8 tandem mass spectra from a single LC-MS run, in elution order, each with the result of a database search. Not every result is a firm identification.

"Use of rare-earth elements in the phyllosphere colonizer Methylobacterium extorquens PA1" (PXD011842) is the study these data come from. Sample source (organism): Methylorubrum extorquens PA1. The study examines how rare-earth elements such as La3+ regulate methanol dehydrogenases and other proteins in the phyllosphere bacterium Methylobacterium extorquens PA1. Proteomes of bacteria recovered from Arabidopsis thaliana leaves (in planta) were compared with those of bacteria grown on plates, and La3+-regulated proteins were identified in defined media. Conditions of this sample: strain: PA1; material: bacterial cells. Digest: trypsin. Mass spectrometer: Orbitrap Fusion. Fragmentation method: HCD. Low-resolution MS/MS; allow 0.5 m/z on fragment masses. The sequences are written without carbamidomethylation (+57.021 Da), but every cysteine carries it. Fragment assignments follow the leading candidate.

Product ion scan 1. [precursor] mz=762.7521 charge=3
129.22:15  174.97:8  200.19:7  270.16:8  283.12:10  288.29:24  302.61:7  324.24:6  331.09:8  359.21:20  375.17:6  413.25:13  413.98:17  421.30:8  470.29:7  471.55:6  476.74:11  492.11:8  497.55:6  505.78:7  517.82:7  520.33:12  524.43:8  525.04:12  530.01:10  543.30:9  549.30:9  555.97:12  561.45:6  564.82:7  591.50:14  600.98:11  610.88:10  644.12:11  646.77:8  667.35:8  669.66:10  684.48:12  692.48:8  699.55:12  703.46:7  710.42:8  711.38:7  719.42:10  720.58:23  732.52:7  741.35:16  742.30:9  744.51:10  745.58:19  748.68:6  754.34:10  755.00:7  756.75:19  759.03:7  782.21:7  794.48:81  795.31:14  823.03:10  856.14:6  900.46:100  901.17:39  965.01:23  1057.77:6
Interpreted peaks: no ion series assigned
Possible sequences: not identified

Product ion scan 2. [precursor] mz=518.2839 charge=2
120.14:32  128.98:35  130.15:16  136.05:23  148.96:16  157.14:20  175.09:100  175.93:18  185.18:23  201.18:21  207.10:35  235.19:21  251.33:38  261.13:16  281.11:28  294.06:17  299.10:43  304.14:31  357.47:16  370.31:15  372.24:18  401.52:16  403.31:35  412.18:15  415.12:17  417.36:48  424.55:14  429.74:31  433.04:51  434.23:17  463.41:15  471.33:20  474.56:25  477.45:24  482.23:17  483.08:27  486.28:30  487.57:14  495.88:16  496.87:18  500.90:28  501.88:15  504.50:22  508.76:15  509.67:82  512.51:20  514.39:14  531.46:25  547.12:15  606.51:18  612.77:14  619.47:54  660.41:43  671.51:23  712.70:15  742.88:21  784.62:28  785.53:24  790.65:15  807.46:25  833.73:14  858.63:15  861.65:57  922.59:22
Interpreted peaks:
  175.09 y1
  304.14 y2
  417.36 y3
  401.52 y6^2
  483.08 y7^2
  235.19 b2
  504.50 b4
  619.47 b5
  861.65 b7
  157.14 y1-H2O
  514.39 y4-H2O
  486.28 b4-H2O
  207.10 a2
  509.67 precursor-H2O^2
  136.05 imm(Y)
Possible sequences: {"AYLRDIER": "80%", "other": "20%"}

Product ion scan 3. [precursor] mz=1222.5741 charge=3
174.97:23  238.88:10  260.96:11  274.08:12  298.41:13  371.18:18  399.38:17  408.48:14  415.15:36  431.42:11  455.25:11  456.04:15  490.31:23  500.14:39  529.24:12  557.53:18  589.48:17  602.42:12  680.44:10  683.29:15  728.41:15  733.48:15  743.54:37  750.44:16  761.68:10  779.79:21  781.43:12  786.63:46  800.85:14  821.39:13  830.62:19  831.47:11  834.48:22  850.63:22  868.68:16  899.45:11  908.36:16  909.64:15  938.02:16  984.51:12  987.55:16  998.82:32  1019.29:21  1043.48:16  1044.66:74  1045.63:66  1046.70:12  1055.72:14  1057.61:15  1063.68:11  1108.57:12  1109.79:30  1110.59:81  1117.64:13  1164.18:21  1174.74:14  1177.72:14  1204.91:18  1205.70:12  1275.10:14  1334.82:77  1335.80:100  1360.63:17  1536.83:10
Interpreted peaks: no ion series assigned
Possible sequences: no reliable match

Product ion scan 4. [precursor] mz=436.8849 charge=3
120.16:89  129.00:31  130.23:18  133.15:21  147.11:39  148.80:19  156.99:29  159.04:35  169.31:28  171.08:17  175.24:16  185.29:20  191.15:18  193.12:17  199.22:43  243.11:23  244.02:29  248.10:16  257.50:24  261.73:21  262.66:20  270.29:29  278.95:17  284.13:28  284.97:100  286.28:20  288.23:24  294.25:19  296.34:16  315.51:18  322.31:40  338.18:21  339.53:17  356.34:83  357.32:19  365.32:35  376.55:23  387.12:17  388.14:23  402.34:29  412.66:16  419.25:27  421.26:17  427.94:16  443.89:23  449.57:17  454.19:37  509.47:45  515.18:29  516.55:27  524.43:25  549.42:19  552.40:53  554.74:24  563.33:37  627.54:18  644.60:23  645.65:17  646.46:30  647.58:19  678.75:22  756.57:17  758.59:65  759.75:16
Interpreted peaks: no ion series assigned
Possible sequences: no reliable match

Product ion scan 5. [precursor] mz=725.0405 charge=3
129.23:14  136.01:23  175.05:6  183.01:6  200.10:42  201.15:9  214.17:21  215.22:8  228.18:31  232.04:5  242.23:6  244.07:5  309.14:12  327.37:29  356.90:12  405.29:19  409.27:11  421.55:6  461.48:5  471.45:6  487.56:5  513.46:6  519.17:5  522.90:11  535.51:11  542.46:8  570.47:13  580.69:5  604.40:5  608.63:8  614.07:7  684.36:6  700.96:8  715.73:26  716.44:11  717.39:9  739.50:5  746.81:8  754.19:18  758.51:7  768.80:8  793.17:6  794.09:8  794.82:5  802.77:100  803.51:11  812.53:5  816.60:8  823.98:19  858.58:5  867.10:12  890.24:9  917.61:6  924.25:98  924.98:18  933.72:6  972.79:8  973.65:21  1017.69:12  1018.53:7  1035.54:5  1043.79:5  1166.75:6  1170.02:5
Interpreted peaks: no ion series assigned
Possible sequences: no confident match

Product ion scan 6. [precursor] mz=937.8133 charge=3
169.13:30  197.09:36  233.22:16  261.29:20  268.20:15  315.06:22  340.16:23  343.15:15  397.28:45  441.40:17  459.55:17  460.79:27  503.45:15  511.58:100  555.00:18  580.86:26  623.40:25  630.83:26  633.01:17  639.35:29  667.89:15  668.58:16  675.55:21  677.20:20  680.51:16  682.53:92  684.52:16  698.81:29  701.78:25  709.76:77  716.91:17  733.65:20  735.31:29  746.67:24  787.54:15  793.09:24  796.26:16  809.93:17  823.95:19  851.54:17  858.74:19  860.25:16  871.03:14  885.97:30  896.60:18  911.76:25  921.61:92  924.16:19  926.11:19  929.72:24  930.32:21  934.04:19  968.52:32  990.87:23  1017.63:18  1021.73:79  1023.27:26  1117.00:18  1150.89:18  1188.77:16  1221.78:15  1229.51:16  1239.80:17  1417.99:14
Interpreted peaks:
  682.53 y6
  1021.73 y9
  1150.89 y10
  1221.78 y11
  1417.99 y13
  709.76 y13^2
  851.54 y24^3
  261.29 b2
  555.00 b10^2
  746.67 b14^2
  796.26 b15^2
  233.22 a2
  511.58 b9^2 or y9^2
Possible sequences: {"LFVDSSRSESQGTPVAEPELPAPELR": "65%", "other": "35%"}

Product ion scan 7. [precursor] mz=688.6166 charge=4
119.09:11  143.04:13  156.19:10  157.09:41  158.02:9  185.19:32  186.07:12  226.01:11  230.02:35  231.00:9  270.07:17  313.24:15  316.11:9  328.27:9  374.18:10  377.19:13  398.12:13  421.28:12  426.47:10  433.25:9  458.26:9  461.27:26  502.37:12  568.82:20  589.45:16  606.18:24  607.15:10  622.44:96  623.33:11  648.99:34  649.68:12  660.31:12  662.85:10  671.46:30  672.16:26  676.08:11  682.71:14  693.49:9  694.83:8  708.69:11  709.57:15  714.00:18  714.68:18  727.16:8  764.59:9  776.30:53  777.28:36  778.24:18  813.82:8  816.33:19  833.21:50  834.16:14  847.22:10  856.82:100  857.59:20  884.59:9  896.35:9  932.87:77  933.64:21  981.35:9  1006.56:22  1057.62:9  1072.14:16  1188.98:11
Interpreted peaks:
  502.37 y4
  648.99 y11^2
  932.87 y17^2
  622.44 y17^3
  671.46 y18^3
  776.30 y20^3
  833.21 y22^3
  856.82 y23^3
  185.19 b2
  313.24 b4
  426.47 b5
  157.09 a2 or y1-H2O
Possible sequences: {"ALAGLWEFPGGKVEPGERPEETLIR": "95%"}
Chemical formula: C125H195N33O37
Theoretical neutral mass: 2750.4392 Da
Intensity explained: 43%

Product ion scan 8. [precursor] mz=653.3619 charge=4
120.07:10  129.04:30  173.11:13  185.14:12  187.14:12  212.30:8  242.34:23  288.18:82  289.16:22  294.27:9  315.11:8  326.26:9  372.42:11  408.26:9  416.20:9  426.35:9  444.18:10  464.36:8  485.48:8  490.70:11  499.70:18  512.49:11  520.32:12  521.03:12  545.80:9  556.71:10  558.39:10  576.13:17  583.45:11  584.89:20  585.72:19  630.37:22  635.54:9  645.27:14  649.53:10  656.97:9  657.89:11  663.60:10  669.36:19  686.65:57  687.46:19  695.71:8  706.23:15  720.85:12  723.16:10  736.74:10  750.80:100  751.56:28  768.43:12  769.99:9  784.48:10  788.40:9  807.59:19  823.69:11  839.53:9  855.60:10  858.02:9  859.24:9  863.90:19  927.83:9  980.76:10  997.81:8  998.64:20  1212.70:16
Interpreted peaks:
  288.18 y2
  768.43 y6
  855.60 y7
  520.32 y9^2
  657.89 y11^2
  686.65 y12^2
  750.80 y14^2
  242.34 b2
  669.36 b6
  998.64 b9
  120.07 imm(F)
Possible sequences: {"LKVLQSLDTLGAGFQLASHDLDIR": "98%"}
Chemical formula: C116H192N32O36
Theoretical neutral mass: 2609.4177 Da
Intensity explained: 35%
From protein: Transcription-repair-coupling factor (mfd, A0AAX3WE50)
Position in protein: 975-998
Organism: Methylorubrum extorquens